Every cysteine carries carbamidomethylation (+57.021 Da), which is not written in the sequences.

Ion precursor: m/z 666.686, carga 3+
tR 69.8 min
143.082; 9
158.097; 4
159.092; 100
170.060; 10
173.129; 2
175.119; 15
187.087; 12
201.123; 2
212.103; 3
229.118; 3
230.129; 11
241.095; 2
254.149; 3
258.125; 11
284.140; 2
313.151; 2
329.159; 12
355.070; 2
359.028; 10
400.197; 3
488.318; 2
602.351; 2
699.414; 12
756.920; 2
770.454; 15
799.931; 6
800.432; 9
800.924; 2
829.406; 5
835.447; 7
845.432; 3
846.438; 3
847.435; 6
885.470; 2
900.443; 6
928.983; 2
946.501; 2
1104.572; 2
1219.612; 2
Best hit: AAWASLIERDDAPNTIVR - high
Mods: none
Chemical formula: C87H140N26O28
Explained intensity: 73%
Bonds covered: 9 of 17
Residues whose order the peaks leave open: S5-D10, T15-V17
Peak annotations:
| m/z | ion |
|---|---|
| 175.119 | y1 |
| 488.318 | y4 |
| 602.351 | y5 |
| 699.414 | y6 |
| 770.454 | y7 |
| 885.470 | y8 |
| 799.931 | y14++ |
| 835.447 | y15++ |
| 143.082 | b2 |
| 329.159 | b3 |
| 400.197 | b4 |
| 173.129 | int(SL-CO) |
| 201.123 | int(SL) |
| 212.103 | int(PN) |
| 230.129 | int(AW-CO) |
| 258.125 | int(AW) |
| 313.151 | int(PNT) |
| 159.092 | imm(W) |
| 800.432 | y14++ isotope |

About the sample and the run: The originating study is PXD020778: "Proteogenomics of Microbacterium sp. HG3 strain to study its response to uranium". Biological source: Microbacterium sp. The sample: strain: HG3. Digestion: trypsin. Instrument of acquisition: Q Exactive HF.